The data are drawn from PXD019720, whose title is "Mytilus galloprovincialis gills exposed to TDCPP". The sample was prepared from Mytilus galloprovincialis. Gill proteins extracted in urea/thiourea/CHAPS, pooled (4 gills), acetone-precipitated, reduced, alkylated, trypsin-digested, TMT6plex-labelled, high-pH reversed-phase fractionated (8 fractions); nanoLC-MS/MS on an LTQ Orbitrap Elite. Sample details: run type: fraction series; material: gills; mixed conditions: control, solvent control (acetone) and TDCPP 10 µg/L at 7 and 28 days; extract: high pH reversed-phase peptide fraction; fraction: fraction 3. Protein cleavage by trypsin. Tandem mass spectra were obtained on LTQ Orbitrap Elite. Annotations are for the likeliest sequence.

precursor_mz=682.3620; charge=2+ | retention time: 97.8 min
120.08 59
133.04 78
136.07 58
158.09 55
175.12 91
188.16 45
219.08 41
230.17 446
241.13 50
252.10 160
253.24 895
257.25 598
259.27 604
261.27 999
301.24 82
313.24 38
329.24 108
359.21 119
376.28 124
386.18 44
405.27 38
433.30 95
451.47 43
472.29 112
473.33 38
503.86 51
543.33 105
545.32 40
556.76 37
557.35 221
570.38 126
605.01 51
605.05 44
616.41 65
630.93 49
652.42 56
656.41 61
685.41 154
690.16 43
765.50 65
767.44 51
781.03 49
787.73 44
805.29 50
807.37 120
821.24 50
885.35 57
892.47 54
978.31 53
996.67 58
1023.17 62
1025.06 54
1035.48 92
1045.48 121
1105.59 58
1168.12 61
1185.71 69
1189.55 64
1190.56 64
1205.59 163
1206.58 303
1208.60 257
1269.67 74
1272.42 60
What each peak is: 175.12 = y1 | 807.37 = y6 | 1035.48 = y8 | 329.24 = b1 | 557.35 = b3 | 685.41 = b4 | 158.09 = y1-17 | 386.18 = y3-17 | 301.24 = a1 | 120.08 = immonium F | 230.17 = intact tag
Call: (tmt)-VIDQFENNR (highly likely, 90%)
Modifications: a TMT 6/10/11-plex tag on the N-terminus | Molecular formula: C56[13C]4H95N16[15N]O19 | Precursor mass error: -0.0 ppm | Share of listed intensity explained: 18% | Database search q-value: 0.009 | Neutral mass: 1362.709 Da | Residues the ladder does not order: I2-D3, F5-N8